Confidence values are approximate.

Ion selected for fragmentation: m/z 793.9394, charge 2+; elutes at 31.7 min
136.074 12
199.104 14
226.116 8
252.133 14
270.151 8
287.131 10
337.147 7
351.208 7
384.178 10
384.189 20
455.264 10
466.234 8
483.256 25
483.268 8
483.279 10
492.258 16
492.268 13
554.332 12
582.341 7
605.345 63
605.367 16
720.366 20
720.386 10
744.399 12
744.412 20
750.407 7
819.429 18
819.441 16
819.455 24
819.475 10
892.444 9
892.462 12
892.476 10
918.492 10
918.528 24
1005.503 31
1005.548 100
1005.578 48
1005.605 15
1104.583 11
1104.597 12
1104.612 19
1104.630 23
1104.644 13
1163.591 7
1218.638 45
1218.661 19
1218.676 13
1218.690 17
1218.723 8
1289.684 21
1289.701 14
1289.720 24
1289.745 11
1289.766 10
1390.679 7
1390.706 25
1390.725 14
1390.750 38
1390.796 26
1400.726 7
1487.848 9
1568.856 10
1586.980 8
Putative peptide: VPTANVSVVDLTCRL
Confidence: 0.99
Next best: none close
Mods: none
Formula: C68H119N19O22S
Error: +9.1 ppm
Matched intensity: 38%
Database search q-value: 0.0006
Observed mass: 1585.864 Da
Order not shown by the fragments: T12-L15
Explained peaks: y4 (492.258); y5 (605.345); y6 (720.366); y7 (819.441); y8 (918.492); y9 (1005.548); y10 (1104.612); y11 (1218.661); y12 (1289.684); y13 (1390.725); y14^2 (744.399); b5 (483.256); b6 (582.341); b4-H2O (351.208); b5-NH3 (466.234); b8-H2O (750.407); a5 (455.264); a6 (554.332); internal TAN (287.131); internal PTAN (384.189)

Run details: The specimen is from Homo sapiens. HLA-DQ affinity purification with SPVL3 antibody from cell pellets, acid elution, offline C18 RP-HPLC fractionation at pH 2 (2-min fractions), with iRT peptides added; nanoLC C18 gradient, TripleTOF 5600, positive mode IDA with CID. The sample: run type: fraction series; strain: IHW09060; material: HLA-homozygous B lymphoblastoid cells; medium: RPMI with 15% fetal bovine serum and sodium pyruvate; extract: HLA-DQ-bound peptides (SPVL3 antibody affinity eluate); fraction: RP-HPLC fraction 24. Was there a digestion step? No, the peptides were measured without protease treatment. Source instrument: TripleTOF 5600.